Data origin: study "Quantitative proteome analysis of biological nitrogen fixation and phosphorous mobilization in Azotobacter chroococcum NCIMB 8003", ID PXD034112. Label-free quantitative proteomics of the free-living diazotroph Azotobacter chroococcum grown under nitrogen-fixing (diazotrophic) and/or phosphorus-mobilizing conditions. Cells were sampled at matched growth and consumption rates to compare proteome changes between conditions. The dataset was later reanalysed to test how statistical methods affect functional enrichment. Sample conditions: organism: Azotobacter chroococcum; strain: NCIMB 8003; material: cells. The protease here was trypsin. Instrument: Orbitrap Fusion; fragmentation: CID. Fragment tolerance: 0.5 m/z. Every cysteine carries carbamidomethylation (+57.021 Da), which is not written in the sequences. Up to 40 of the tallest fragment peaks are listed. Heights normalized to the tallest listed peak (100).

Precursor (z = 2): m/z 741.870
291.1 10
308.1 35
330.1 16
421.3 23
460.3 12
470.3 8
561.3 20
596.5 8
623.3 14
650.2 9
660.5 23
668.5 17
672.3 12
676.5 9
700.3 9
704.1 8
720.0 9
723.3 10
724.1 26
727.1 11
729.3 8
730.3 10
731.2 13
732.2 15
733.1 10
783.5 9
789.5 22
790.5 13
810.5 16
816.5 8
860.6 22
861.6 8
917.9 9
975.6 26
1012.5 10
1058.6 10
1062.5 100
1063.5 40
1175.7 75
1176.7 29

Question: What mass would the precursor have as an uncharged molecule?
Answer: Neutral mass: 1481.725 Da; formula: (m/z − 1.00728) × 2.

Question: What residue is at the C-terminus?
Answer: Residue: lysine (K).

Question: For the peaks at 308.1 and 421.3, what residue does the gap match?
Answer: The residue matching the gap of 113.2 is leucine or isoleucine (L/I), residue mass 113.1.

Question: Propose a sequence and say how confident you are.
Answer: FCISDAEVTELAK
Probability correct: 99%

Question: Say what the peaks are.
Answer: y4+ at 460.3 | y5+ +T at 561.3 | y6+ +V at 660.5 | y7+ +E at 789.5 | y8+ +A at 860.6 | y9+ +D at 975.6 | y10+ +S at 1062.5 | y11+ +I at 1175.7 | y12++ +C at 668.5 | b2+ +FC at 308.1 | b3+ +I at 421.3 | b5+ +SD at 623.3 | b2-NH3+ at 291.1 | y7+ iso1 at 790.5 | y8+ iso1 at 861.6 | y10+ iso1 at 1063.5 | y11+ iso1 at 1176.7